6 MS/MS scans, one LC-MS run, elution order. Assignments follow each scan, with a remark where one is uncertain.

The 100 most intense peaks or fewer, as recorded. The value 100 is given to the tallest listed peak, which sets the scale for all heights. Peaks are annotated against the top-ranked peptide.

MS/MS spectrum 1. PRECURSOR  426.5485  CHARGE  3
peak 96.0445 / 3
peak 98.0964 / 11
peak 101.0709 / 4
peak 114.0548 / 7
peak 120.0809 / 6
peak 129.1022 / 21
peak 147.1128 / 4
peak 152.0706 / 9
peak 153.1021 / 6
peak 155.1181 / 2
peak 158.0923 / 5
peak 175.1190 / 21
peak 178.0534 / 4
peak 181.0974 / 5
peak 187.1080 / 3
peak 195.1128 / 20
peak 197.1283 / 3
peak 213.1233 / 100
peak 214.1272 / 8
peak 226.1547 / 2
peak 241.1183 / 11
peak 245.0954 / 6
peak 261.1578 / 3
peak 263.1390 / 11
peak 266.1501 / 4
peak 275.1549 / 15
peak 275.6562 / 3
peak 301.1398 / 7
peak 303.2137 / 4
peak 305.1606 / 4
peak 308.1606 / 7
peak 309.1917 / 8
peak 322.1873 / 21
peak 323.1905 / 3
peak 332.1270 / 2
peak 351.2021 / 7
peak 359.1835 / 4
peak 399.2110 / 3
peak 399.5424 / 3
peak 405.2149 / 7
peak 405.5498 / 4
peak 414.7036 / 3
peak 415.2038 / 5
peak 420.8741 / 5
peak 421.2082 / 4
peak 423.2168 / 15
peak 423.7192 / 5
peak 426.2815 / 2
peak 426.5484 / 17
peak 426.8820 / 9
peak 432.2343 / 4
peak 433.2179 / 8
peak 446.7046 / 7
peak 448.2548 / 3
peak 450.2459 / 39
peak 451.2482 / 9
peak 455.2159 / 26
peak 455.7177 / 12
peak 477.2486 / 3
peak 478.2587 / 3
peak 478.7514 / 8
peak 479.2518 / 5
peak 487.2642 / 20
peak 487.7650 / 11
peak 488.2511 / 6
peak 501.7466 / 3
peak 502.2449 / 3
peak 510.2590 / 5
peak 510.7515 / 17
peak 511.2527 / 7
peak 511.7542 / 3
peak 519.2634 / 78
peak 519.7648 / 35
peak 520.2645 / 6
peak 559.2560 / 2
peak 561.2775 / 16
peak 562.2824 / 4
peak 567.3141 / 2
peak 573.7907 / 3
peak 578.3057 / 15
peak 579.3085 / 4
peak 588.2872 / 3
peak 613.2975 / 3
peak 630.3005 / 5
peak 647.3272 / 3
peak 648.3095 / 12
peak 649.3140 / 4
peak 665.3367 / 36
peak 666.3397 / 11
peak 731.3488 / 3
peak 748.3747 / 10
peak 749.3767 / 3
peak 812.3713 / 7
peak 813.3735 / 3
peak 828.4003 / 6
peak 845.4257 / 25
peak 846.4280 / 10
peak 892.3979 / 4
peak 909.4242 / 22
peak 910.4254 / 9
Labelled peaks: y_1 +R = 175.1190 | y_2 +F = 322.1873 | y_3 +Q = 450.2459 | y_4 +Q = 578.3057 | y_5 +S = 665.3367 | y_6 +M[+15.9949] = 812.3713 | y_7 +P = 909.4242 | y_7(2+) = 455.2159 | y_8(2+) +K = 519.2634 | b_2 +[+26.0157]-DV = 241.1183 | b_5 +KPM[+15.9949] = 613.2975 | b_7(2+) +SQ = 414.7036 | y_1-17 = 158.0923 | y_2-17 = 305.1606 | y_3-18 = 432.2343 | y_3-17 = 433.2179 | y_4-17 = 561.2775 | y_5-18 = 647.3272 | y_5-17 = 648.3095 | y_6-64 = 748.3747 | y_7-64 = 845.4257 | y_7-17 = 892.3979 | y_7-64(2+) = 423.2168 | y_7-17(2+) = 446.7046 | y_8-64(2+) = 487.2642 | y_8-18(2+) = 510.2590 | y_8-17(2+) = 510.7515 | b_3-18 = 351.2021 | b_4-18 = 448.2548 | a_1 = 114.0548 | a_2 = 213.1233 | prec-64(3+) = 405.2149 | prec-17(3+) = 420.8741 | prec(3+) = 426.5484 | internal-KP = 226.1547 | internal-PM[+15.9949] = 245.0954 | internal-PM[+15.9949]S = 332.1270 | imm. Q = 101.0709 | imm. F = 120.0809 | a_2 isotope = 214.1272 | y_2 isotope = 323.1905 | prec-64(3+) isotope = 405.5498 | prec-17(3+) isotope = 421.2082 | y_7-64(2+) isotope = 423.7192 | prec(3+) isotope = 426.8820 | y_3 isotope = 451.2482 | y_7(2+) isotope = 455.7177 | y_8-64(2+) isotope = 487.7650 | y_8-17(2+) isotope = 511.2527 | y_8-17(2+) 2nd isotope = 511.7542 | y_8(2+) isotope = 519.7648 | y_8(2+) 2nd isotope = 520.2645 | y_4-17 isotope = 562.2824 | y_4 isotope = 579.3085 | y_5-17 isotope = 649.3140 | y_5 isotope = 666.3397 | y_6-64 isotope = 749.3767 | y_6 isotope = 813.3735 | y_7-64 isotope = 846.4280 | y_7 isotope = 910.4254
Proposed peptide: [+26.0157]-DVKPM[+15.9949]SQQFR
How sure: 90%
Share of listed intensity explained: 77% | Taxon: Caenorhabditis elegans | Precursor neutral mass: 1276.624 Da

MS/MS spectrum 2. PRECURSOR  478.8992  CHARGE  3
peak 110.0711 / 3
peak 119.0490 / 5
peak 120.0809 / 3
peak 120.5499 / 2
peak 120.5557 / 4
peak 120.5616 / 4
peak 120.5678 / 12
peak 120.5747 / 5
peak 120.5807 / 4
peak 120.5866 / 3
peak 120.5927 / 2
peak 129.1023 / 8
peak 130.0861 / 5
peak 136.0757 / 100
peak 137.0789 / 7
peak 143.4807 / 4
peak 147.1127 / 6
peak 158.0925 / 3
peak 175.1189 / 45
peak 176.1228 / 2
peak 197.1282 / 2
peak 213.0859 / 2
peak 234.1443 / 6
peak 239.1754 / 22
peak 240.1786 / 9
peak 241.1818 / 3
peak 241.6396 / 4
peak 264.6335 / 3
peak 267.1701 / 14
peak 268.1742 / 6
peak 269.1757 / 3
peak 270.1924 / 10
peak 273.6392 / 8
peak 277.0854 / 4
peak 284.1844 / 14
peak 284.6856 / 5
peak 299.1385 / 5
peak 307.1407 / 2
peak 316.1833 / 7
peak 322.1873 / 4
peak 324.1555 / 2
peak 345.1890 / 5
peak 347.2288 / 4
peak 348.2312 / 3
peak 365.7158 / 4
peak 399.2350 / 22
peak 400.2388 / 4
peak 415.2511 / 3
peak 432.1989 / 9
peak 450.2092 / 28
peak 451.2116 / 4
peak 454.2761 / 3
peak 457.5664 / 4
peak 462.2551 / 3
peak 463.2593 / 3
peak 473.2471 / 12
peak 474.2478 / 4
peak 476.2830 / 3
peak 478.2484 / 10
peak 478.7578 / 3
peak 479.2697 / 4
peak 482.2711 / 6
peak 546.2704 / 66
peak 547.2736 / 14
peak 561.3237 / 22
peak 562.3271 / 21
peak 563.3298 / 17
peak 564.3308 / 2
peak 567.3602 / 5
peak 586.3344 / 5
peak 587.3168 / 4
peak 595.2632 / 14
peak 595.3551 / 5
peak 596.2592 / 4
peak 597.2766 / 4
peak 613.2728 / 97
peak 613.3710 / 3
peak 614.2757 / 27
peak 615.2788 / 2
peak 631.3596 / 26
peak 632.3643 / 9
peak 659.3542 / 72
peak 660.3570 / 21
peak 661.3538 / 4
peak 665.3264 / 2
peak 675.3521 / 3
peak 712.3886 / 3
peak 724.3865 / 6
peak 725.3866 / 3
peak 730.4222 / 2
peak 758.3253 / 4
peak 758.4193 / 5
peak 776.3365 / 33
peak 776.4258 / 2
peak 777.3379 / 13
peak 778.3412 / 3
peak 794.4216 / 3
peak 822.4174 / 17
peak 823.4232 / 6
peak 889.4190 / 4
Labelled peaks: y_1 +R = 175.1189 | y_3 +GW[+31.9898] = 450.2092 | y_4 +Y = 613.2728 | y_4(2+) = 307.1407 | y_5 +Y = 776.3365 | y_6 +I = 889.4190 | b_2 +RL = 270.1924 | b_3 +E = 399.2350 | b_4 +M[+15.9949] = 546.2704 | b_4(2+) = 273.6392 | b_5 +I = 659.3542 | b_6 +Y = 822.4174 | y_1-17 = 158.0925 | y_3-18 = 432.1989 | y_4-18 = 595.2632 | b_4-64 = 482.2711 | b_4-18(2+) = 264.6335 | b_5-64 = 595.3551 | b_6-64 = 758.4193 | a_5 = 631.3596 | a_6 = 794.4216 | prec-64(3+) = 457.5664 | internal-EM[+15.9949] = 277.0854 | imm. Y = 136.0757 | imm. Y isotope = 137.0789 | y_1 isotope = 176.1228 | b_3 isotope = 400.2388 | y_3 isotope = 451.2116 | b_4 isotope = 547.2736 | y_4 isotope = 614.2757 | y_4 2nd isotope = 615.2788 | a_5 isotope = 632.3643 | b_5 isotope = 660.3570 | y_5 isotope = 777.3379 | y_5 2nd isotope = 778.3412 | b_6 isotope = 823.4232
Proposed peptide: RLEM[+15.9949]IYYGW[+31.9898]R
How sure: 90%
Share of listed intensity explained: 66% | Taxon: Caenorhabditis elegans | Precursor neutral mass: 1433.676 Da

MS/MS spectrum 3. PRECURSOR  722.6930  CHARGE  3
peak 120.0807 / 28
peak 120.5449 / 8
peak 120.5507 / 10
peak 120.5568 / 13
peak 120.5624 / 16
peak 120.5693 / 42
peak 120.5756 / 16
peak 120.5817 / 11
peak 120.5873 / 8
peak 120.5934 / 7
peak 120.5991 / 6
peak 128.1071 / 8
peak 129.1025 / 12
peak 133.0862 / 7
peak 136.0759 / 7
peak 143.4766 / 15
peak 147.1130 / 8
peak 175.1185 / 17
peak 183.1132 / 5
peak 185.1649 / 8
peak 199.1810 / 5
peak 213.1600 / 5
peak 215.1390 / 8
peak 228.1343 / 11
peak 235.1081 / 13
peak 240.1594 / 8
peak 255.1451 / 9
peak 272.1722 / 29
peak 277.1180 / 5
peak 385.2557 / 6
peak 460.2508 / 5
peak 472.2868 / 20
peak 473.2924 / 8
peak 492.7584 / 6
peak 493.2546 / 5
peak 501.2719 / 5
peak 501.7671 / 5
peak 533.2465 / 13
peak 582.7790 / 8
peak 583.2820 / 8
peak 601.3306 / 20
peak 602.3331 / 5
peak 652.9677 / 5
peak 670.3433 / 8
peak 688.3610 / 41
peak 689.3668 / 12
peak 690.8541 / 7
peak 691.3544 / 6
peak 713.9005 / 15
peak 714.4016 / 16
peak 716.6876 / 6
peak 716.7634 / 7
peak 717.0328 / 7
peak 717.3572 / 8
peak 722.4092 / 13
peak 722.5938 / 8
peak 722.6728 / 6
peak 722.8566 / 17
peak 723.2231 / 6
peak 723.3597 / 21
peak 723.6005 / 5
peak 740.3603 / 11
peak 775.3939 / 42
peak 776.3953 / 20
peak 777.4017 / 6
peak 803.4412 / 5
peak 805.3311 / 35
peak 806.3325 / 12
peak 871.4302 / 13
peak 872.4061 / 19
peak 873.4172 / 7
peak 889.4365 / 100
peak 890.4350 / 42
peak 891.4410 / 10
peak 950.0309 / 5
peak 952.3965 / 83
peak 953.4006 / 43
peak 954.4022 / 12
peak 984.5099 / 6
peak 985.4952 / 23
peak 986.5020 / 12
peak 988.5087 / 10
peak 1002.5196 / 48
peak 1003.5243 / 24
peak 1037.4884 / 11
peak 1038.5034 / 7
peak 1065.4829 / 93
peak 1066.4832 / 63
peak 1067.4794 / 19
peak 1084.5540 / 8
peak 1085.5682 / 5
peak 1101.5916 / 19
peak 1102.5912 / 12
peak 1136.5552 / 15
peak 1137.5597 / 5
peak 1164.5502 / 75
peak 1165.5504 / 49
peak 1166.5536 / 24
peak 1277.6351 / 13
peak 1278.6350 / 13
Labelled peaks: no assignments
Proposed peptide: unknown
Precursor neutral mass: 2165.057 Da

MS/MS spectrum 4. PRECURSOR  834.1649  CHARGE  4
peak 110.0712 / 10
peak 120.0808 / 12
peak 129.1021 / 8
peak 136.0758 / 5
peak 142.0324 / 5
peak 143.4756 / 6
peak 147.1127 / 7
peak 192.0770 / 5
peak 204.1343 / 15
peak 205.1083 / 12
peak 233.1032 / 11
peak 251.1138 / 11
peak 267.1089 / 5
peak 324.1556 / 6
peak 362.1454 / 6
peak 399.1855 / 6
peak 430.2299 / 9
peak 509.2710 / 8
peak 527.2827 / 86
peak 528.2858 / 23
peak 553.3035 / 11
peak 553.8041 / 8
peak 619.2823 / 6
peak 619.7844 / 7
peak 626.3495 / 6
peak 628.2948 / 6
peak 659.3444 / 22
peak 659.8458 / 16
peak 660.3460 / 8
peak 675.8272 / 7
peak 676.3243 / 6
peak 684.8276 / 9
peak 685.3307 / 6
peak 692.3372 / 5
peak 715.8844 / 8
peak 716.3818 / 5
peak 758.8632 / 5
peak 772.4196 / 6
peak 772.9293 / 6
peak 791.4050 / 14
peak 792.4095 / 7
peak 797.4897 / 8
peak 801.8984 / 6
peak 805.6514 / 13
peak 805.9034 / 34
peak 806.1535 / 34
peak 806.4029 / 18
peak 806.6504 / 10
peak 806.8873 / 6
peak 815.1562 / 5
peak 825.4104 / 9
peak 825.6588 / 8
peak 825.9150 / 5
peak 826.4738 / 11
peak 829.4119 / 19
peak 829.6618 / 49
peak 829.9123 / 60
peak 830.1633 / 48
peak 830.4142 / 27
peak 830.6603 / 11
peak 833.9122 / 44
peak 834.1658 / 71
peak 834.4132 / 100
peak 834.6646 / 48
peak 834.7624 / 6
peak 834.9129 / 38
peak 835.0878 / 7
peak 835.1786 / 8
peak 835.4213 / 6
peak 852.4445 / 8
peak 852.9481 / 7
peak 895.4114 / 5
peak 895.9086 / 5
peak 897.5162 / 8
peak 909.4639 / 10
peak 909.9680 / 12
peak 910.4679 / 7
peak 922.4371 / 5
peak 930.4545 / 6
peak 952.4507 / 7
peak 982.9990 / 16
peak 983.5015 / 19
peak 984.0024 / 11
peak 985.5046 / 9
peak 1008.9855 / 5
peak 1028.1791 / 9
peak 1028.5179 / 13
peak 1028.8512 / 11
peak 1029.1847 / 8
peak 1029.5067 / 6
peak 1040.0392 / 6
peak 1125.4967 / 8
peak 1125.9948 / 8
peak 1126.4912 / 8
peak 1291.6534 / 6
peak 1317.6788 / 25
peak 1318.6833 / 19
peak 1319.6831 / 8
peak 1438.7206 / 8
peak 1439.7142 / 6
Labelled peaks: y_1 +K = 147.1127 | y_2 +G = 204.1343 | y_4 +PE = 430.2299 | y_5 +P = 527.2827 | y_6 +V = 626.3495 | y_8 +SL = 826.4738 | y_11(2+) +AHA = 553.3035 | y_13 +PD = 1317.6788 | y_13(2+) = 659.3444 | y_14(2+) +L = 715.8844 | y_15(2+) +L = 772.4196 | y_16(2+) +C[+57.0215] = 852.4445 | y_17(2+) +N = 909.4639 | y_18(2+) +F = 982.9990 | b_13(2+) = 758.8632 | b_16(2+) +NC[+57.0215]L = 952.4507 | b_17(2+) +L = 1008.9855 | y_1-18 = 129.1021 | y_5-18 = 509.2710 | b_11-18(2+) = 619.7844 | b_14-18(2+) = 806.8873 | prec-18(4+) = 829.6618 | prec-17(4+) = 829.9123 | prec(4+) = 834.1658 | internal-HE = 267.1089 | internal-PPE = 324.1556 | imm. H = 110.0712 | imm. F = 120.0808 | y_5 isotope = 528.2858 | y_11(2+) isotope = 553.8041 | y_13(2+) isotope = 659.8458 | y_13(2+) 2nd isotope = 660.3460 | y_14(2+) isotope = 716.3818 | prec-17(4+) isotope = 830.1633 | prec-17(4+) 2nd isotope = 830.4142 | prec-17(4+) 3rd isotope = 830.6603 | prec(4+) isotope = 834.4132 | prec(4+) 2nd isotope = 834.6646 | prec(4+) 3rd isotope = 834.9129 | y_16(2+) isotope = 852.9481 | y_17(2+) isotope = 909.9680 | y_17(2+) 2nd isotope = 910.4679 | y_18(2+) isotope = 983.5015 | y_18(2+) 2nd isotope = 984.0024 | y_13 isotope = 1318.6833 | y_13 2nd isotope = 1319.6831
Proposed peptide: AHESVNK[+43.0058]DFGQIFNC[+57.0215]LLPDAHASLVPPEGK
How sure: 45%
Precursor neutral mass: 3332.630 Da

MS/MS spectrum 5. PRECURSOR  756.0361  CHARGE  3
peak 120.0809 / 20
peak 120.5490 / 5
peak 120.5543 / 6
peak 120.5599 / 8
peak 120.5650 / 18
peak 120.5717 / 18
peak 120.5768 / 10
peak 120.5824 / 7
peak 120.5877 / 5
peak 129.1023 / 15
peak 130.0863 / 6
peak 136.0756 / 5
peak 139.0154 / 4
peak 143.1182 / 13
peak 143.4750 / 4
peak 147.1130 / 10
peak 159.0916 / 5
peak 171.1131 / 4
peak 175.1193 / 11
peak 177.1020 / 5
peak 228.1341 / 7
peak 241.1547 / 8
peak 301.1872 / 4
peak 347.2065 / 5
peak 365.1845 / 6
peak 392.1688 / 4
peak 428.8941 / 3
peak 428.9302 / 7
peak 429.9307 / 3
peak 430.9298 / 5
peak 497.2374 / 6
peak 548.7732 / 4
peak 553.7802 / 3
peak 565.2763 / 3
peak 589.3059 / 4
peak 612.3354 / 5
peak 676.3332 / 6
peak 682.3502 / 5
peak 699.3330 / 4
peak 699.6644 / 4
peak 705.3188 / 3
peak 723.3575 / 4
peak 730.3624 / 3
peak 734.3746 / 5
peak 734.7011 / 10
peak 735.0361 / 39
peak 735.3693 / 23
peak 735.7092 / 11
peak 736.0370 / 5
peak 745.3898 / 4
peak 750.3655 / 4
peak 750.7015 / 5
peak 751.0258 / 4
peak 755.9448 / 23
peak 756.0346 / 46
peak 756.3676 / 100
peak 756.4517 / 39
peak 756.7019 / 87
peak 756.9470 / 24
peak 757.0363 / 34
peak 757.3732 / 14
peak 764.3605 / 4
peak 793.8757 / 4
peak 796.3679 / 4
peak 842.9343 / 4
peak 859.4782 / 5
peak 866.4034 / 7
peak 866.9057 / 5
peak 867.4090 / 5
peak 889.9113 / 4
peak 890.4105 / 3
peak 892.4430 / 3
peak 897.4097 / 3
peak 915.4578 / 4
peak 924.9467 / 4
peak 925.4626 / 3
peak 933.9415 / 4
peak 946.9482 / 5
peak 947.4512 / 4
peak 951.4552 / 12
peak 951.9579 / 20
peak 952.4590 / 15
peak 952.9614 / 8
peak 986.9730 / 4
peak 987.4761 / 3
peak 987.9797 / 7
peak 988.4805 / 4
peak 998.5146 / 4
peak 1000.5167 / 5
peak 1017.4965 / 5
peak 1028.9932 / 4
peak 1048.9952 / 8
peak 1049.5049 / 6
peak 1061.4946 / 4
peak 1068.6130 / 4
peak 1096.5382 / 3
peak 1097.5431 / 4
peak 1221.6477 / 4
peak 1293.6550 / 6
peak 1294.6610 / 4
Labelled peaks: no assignments
Proposed peptide: unidentified
Precursor neutral mass: 2265.086 Da

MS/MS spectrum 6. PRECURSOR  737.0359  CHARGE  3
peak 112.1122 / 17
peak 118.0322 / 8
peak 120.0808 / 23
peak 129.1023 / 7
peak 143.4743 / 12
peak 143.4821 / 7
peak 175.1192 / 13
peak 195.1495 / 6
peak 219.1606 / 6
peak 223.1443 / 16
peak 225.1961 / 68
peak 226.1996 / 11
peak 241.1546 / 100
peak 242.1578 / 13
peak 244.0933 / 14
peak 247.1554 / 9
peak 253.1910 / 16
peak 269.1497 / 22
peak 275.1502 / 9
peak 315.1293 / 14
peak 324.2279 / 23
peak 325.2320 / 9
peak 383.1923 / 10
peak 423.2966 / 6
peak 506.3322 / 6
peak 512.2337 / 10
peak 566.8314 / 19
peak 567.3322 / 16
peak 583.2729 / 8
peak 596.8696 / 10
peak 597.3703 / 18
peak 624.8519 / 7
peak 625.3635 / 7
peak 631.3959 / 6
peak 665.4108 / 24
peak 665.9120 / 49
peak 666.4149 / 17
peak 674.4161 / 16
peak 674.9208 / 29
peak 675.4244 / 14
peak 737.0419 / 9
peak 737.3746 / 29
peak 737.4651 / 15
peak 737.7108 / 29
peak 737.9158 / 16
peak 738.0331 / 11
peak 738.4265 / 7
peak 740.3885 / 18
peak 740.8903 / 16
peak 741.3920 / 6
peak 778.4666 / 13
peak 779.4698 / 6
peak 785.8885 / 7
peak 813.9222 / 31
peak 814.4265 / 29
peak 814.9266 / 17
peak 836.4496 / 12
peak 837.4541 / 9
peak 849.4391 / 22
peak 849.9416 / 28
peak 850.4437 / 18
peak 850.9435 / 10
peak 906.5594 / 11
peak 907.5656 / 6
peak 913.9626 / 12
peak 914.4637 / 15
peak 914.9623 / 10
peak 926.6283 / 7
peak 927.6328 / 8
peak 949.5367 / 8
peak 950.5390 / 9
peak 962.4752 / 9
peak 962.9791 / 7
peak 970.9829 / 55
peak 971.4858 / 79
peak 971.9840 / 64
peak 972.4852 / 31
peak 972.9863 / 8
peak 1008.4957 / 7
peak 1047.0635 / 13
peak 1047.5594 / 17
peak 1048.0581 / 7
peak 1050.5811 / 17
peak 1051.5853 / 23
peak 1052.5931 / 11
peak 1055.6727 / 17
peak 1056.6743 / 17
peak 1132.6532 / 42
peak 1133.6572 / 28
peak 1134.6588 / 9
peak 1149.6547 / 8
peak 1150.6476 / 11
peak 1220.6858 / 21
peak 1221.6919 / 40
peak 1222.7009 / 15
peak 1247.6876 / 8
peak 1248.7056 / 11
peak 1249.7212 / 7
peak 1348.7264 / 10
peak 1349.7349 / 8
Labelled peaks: y_1 +R = 175.1192 | y_5 = 631.3959 | y_6 +F = 778.4666 | y_7 +K = 906.5594 | y_9 +PE = 1132.6532 | y_9(2+) = 566.8314 | y_10 +D = 1247.6876 | y_11 +T = 1348.7264 | y_12(2+) +M = 740.3885 | y_13(2+) +F = 813.9222 | y_14(2+) +A = 849.4391 | y_15(2+) +E = 913.9626 | y_16(2+) +N = 970.9829 | b_2 +[+26.0157]-EI = 269.1497 | b_3 +N = 383.1923 | b_4 +E = 512.2337 | b_5 +A = 583.2729 | y_16-17(2+) = 962.4752 | a_2 = 241.1546 | prec(3+) = 737.0419 | internal-NEA = 315.1293 | imm. F = 120.0808 | a_2 isotope = 242.1578 | y_9(2+) isotope = 567.3322 | y_12(2+) isotope = 740.8903 | y_12(2+) 2nd isotope = 741.3920 | y_6 isotope = 779.4698 | y_13(2+) isotope = 814.4265 | y_13(2+) 2nd isotope = 814.9266 | y_14(2+) isotope = 849.9416 | y_14(2+) 2nd isotope = 850.4437 | y_14(2+) 3rd isotope = 850.9435 | y_7 isotope = 907.5656 | y_15(2+) isotope = 914.4637 | y_15(2+) 2nd isotope = 914.9623 | y_16-17(2+) isotope = 962.9791 | y_16(2+) isotope = 971.4858 | y_16(2+) 2nd isotope = 971.9840 | y_16(2+) 3rd isotope = 972.4852 | y_9 isotope = 1133.6572 | y_9 2nd isotope = 1134.6588 | y_11 isotope = 1349.7349
Proposed peptide: [+26.0157]-EINEAFMTDPEKFMLLVR
How sure: 85%
Share of listed intensity explained: 51% | Taxon: Caenorhabditis elegans | Precursor neutral mass: 2208.086 Da

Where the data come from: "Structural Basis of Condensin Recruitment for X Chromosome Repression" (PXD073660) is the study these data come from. Source organism: Caenorhabditis elegans. The peptides result from digestion with trypsin. The mass spectrometer used for acquisition was Orbitrap Ascend.